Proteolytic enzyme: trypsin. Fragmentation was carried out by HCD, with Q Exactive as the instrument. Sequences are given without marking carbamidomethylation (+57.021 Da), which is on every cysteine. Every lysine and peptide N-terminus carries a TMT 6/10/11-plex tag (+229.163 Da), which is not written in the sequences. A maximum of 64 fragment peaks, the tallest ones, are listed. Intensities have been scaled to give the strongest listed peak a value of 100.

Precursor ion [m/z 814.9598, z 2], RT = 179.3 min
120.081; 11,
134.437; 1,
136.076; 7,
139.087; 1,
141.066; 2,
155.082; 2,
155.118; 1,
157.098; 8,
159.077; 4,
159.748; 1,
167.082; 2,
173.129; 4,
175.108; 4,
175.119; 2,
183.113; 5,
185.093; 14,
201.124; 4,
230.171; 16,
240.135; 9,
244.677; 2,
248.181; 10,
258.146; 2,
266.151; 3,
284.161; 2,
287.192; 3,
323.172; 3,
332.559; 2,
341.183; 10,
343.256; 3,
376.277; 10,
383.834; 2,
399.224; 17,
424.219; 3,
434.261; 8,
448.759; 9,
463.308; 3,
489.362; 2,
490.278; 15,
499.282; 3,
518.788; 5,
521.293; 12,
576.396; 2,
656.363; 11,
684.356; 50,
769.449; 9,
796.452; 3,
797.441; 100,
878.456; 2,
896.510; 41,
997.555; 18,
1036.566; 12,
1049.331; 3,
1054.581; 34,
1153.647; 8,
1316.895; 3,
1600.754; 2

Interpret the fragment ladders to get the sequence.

Neutral precursor mass: 1627.905 Da, from m/z 814.9598 at charge 2+.

b series | from N-terminus | start H+ (1.007):
b1 287.192: +286.185 = G with the terminal +229.16
b2 434.261: +147.069 = F
b3 521.293: +87.032 = S
b4 684.356: +163.063 = Y
b5 797.441: +113.085 = L/I
b6 896.510: +99.069 = V
b7 997.555: +101.045 = T
b8 1054.581: +57.026 = G
b9 1153.647: +99.066 = V
(MH+ - H2O) less the final b ion: 457.25 = an open gap

The steps fix GFSYLVTGV[gap 457.25], where a mass stands for residues that they leave open. Mass does not tell L from I, so L stands for either.

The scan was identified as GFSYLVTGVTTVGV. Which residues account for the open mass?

Gap 457.25 -> TTVGV (457.254)
The peptide's calculated mass is 1627.902 Da.

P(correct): 99%
Peak assignments:
b5: 797.441
b4: 684.356
b6: 896.510
b8: 1054.581
b7: 997.555
cleaved tag: 230.171
b3: 521.293
b8-H2O: 1036.566
imm F: 120.081
a4: 656.363
VTG-H2O internal: 240.135
a5: 769.449
y2-H2O: 157.098
b9: 1153.647
b2: 434.261
imm Y: 136.076
VT-H2O internal: 183.113
VT-CO internal: 173.129
TG internal: 159.077
y2: 175.108
VT internal: 201.124
b1: 287.192
VTG internal: 258.146
TG-H2O internal: 141.066